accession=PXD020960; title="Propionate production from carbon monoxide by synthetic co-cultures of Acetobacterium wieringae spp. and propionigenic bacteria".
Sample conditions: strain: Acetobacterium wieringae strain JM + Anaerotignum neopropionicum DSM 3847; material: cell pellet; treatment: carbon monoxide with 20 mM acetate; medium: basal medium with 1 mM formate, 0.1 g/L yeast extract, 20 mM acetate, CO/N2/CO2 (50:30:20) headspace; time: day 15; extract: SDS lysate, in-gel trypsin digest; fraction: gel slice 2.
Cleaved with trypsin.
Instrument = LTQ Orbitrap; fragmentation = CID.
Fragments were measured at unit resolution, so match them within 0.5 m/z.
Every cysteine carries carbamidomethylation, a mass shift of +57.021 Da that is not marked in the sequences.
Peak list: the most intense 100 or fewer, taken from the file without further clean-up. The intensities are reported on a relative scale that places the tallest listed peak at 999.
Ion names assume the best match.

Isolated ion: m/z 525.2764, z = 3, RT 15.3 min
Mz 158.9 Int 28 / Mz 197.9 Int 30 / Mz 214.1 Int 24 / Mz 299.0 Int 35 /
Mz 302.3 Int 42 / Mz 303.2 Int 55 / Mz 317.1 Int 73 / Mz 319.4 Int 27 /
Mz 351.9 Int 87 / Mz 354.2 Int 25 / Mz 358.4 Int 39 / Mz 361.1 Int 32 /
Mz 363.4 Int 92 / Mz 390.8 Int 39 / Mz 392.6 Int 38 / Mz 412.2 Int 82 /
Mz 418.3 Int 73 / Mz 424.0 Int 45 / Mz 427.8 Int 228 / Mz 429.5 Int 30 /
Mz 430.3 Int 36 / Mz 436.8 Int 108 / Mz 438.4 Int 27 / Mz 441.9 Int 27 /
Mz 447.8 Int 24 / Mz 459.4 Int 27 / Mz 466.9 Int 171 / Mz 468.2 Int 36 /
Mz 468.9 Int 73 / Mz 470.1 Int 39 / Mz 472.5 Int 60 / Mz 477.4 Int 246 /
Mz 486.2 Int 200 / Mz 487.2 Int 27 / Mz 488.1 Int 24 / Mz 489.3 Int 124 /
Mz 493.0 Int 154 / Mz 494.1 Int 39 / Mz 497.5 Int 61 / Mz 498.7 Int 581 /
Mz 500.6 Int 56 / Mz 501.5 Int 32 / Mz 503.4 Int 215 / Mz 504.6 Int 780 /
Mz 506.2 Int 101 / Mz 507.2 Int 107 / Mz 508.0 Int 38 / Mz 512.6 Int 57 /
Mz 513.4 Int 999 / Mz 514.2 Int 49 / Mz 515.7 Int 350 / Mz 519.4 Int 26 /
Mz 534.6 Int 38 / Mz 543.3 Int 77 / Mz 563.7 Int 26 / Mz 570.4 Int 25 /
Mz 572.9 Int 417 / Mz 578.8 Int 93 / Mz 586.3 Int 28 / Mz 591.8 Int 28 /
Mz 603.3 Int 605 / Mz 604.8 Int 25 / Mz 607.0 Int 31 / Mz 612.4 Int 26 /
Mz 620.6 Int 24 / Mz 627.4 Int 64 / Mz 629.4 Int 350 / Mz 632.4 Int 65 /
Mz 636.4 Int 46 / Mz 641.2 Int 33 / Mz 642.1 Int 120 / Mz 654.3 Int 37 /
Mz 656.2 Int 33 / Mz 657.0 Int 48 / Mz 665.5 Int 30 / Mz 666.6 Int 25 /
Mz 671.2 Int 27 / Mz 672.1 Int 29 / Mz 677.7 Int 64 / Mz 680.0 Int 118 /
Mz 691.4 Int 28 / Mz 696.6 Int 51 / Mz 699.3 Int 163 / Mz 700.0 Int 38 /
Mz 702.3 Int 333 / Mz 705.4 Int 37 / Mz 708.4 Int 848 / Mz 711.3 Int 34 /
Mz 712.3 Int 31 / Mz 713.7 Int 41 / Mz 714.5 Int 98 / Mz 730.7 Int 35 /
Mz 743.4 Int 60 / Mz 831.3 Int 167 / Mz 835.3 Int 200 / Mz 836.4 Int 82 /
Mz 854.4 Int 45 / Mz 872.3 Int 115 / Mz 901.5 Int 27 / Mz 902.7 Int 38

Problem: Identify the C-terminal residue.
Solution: Lysine, symbol K.

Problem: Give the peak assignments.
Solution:
303.2 → y_3+ +GVK
489.3 → y_5+ +AD
603.3 → y_6+ +N
702.3 → y_7+ +V
351.9 → y_7++
831.3 → y_8+ +E
515.7 → y_10++ +KA
572.9 → y_11++ +N
629.4 → y_12++ +I
680.0 → y_13++ +T
708.4 → y_14++ +G
506.2 → y_15+++ +T
317.1 → b_4+
743.4 → b_8+
872.3 → b_9+ +E
436.8 → b_9++
486.2 → b_10++ +V
578.8 → b_12++ +NA
714.5 → b_15++ +DGV
699.3 → y_14-H2O++
412.2 → b_5-H2O+
654.3 → b_7-H2O+
427.8 → b_9-H2O++
477.4 → b_10-H2O++

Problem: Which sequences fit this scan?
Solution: GTGTINKAEVNADGVK, probability 99%

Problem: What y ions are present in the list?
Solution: y3, y5, y6, y7, y8, y10, y11, y12, y13, y14 and y15.

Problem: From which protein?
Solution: Clostridial hydrophobic W (FXB42_00070, A0A5D0WVC5, Acetobacterium wieringae), residues 366 to 381; number of other genes with the same peptide: 1.

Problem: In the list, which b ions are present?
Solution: b4, b8, b9, b10, b12 and b15.